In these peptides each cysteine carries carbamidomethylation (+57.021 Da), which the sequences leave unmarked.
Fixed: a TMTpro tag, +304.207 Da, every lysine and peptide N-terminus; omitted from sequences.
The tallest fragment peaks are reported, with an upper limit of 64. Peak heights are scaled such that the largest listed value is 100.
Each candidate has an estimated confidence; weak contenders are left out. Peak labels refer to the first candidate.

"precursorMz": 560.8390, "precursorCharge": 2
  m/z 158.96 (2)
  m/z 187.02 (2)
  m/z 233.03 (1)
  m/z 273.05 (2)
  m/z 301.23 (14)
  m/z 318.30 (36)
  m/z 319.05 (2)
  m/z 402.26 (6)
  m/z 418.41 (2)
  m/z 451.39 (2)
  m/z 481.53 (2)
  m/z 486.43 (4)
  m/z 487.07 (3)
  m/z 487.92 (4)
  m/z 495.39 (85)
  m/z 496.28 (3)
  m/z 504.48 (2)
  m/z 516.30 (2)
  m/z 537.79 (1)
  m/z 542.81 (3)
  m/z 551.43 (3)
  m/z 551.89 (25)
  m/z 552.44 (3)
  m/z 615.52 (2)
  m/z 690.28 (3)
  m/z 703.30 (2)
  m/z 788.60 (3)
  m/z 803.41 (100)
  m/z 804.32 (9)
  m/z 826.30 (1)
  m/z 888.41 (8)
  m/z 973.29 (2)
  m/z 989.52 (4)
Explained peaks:
* 318.30 = y2
* 690.28 = b4
* 803.41 = b5
* 989.52 = b6
* 301.23 = y2-NH3
* 551.89 = prec-H2O²⁺
* 158.96 = Imm-W
* 804.32 = b5 13C
Potential peptides:
- LTNGIWI (98%)
Modifications: only the fixed ones | Chemical formula: C47[13C]7H86N10[15N]2O13 | Monoisotopic mass: 1119.6613 Da | Mass error: +1.9 ppm | Share of listed intensity explained: 57% | Bonds covered: 3 of 6 | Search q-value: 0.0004 | Taxon: Mus musculus | Specificity: one end was not made by the enzyme

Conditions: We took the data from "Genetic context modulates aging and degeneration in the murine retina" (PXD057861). The biological source of the sample is Mus musculus. Experimental condition: material: retina; mixed conditions: nine mouse strains at 4, 12 and 18 months, both sexes, plus pooled carrier channel. The enzyme used for digestion was trypsin. The spectra come from Orbitrap Eclipse, and fragmentation was by CID. Fragment tolerance: 0.5 m/z.